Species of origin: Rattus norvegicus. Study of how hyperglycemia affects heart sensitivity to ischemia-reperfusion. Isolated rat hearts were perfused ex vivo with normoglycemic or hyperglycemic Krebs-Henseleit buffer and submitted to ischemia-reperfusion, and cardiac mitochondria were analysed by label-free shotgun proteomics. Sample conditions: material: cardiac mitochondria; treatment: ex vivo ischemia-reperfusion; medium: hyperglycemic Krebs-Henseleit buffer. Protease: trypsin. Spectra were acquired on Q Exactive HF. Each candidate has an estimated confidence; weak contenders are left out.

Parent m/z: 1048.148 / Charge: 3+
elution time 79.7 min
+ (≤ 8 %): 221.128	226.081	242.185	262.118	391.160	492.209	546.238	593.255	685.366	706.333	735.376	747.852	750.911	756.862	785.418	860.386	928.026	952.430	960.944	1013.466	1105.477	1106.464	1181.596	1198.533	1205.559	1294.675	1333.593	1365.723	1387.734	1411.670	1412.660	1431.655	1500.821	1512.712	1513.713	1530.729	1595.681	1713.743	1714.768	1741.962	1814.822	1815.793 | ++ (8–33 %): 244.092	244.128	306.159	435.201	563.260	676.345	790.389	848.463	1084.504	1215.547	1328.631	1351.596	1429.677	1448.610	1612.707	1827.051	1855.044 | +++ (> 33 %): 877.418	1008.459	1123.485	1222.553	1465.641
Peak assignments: 1123.485 [y9], 1222.553 [y10], 877.418 [y7], 1008.459 [y8], 1465.641 [y12], 563.260 [y4], 1215.547 [b10], 1351.596 [y11], 790.389 [y6], 306.159 [y2], 1328.631 [b11], 435.201 [y3], 1084.504 [b9], 1612.707 [y13], 676.345 [y5], 244.092 [int(NE)], 1429.677 [b12], 1448.610 [y12-NH3], 1713.743 [y14], 960.944 [b16²⁺], 1106.464 [y9-NH3], 391.160 [int(FNE)], 262.118 [int(FN)], 785.418 [b7], 1333.593 [y11-H2O], 706.333 [b12-H2O²⁺], 1530.729 [b13], 242.185 [b2], 492.209 [int(TFNE)], 756.862 [b13-H2O²⁺], 1513.713 [b13-NH3], 1412.660 [b12-NH3], 1411.670 [b12-H2O], 860.386 [y7-NH3], 952.430 [b16-NH3²⁺], 1105.477 [y9-H2O], 1595.681 [y13-NH3], 546.238 [y4-NH3], 1013.466 [b8], 226.081 [int(NE-H2O)], 1512.712 [b13-H2O]
ID: LKEAQNTC(nem)AMLTTFNEVDMSNIQEMR (confident, 99%)
Modified residues: N-ethylmaleimide on C8
Elemental formula: C130H212N36O46S4
Bond coverage: 19 of 25
Protein: Dihydrolipoyllysine-residue succinyltransferase component of 2-oxoglutarate dehydrogenase complex, mitochondrial (Dlst, Q01205)
Observed mass: 3141.422 Da
Stretches of unproven order: L1-K2, E3-T7, M25-R26